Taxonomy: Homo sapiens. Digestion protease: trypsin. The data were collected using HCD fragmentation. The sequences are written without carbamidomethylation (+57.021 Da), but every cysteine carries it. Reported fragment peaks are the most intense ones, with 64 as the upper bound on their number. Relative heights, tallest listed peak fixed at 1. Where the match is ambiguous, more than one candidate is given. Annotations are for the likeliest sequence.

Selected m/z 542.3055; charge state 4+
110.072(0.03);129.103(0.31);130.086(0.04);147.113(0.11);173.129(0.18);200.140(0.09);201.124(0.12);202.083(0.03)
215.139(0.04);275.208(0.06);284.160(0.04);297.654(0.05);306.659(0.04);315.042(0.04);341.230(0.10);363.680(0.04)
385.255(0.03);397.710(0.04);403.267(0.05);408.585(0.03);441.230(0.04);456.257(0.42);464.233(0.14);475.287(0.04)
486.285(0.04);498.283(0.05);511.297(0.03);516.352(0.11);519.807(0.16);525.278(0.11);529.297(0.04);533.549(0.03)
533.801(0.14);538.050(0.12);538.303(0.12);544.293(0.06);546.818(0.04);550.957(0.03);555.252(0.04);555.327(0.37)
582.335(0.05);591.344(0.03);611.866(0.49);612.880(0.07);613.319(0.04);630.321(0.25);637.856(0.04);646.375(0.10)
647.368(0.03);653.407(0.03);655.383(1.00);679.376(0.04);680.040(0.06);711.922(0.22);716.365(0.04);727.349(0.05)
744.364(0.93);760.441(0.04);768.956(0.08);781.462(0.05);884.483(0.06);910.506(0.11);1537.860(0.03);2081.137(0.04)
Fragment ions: imm(H) = 110.072 | y1-H2O+ = 129.103 | y1-NH3+ = 130.086 | y1+ = 147.113 | internal-LS-CO = 173.129 | internal-AK = 200.140 | internal-LS = 201.124 | internal-SN = 202.083 | y2+ = 275.208 | b6-H2O++ = 306.659 | b3+ = 341.230 | b7-H2O++ = 363.680 | y3-H2O+ = 385.255 | y3+ = 403.267 | b4+ = 456.257 | b9-NH3++ = 464.233 | y8-NH3++ = 511.297 | y4+ = 516.352 | y8++ = 519.807 | b5-H2O+ = 525.278 | precursor-NH3++++ = 538.050 | precursor-NH3++++ isotope = 538.303 | y9-NH3++ = 546.818 | b15+++ = 550.957 | y9++ = 555.327 | y10++ = 611.866 | b6+ = 630.321 | y11-H2O++ = 646.375 | y5+ = 653.407 | y11++ = 655.383 | y12++ = 711.922 | a7+ = 716.365 | b7+ = 744.364 | y13-NH3++ = 760.441 | y6+ = 781.462 | y7+ = 910.506
Candidate: RALDSSNLSLAKEQHLQKK (prob. 99%)
Modified residues: none; Elemental formula: C92H160N30O30; Error: +0.6 ppm; Intensity explained: 82%; From protein: RIB43A-like with coiled-coils protein 2 (RIBC2, Q9H4K1); Location: 341-359; Taxon: Homo sapiens